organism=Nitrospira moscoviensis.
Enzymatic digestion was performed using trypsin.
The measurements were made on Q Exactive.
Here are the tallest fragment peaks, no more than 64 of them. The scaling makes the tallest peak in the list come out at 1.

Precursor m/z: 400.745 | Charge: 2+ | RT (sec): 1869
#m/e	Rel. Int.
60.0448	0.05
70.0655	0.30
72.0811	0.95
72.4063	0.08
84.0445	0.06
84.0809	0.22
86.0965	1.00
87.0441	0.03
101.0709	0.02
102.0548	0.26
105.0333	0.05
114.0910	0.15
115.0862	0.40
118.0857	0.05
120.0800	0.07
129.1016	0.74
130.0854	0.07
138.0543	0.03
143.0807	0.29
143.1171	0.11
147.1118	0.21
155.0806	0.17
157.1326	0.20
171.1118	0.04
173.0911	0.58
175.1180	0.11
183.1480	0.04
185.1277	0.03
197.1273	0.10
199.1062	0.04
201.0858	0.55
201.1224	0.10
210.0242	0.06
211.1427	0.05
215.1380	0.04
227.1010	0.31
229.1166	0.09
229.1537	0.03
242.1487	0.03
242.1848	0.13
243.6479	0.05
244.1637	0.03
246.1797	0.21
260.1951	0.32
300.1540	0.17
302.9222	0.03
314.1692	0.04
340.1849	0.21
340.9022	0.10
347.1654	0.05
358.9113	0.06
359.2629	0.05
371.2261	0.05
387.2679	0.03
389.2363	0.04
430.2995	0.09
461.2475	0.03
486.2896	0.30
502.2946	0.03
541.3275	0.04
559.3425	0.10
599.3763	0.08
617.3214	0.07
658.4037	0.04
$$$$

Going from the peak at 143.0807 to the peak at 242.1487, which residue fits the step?
The gap comes to 99.0680. The residue that fits is valine (V), residue mass 99.0684.

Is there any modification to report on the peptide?
No, there is none to report.

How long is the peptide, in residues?
It contains 8 residues.

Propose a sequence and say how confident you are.
AAVEALKV
Probability: 99%
Runners-up: none in contention

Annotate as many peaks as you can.
imm(V) = 72.0811, imm(E-H2O) = 84.0445, imm(K-NH3) = 84.0809, imm(L/I) = 86.0965, imm(E) = 102.0548, a2 = 115.0862, y1 = 118.0857, b2 = 143.0807, y2-NH3 = 229.1537, b3 = 242.1487, y2 = 246.1797, internal AVE = 300.1540, y3 = 359.2629, y4 = 430.2995, y5-H2O = 541.3275, y5 = 559.3425, y6 = 658.4037
Apparently also in the isolation window: AELPEIK, 2+, precursor 400.23. Ions: y1 = 147.1118, b2 = 201.0858, y2 = 260.1951, b3 = 314.1692, y3 = 389.2363, y4 = 486.2896, y5 = 599.3763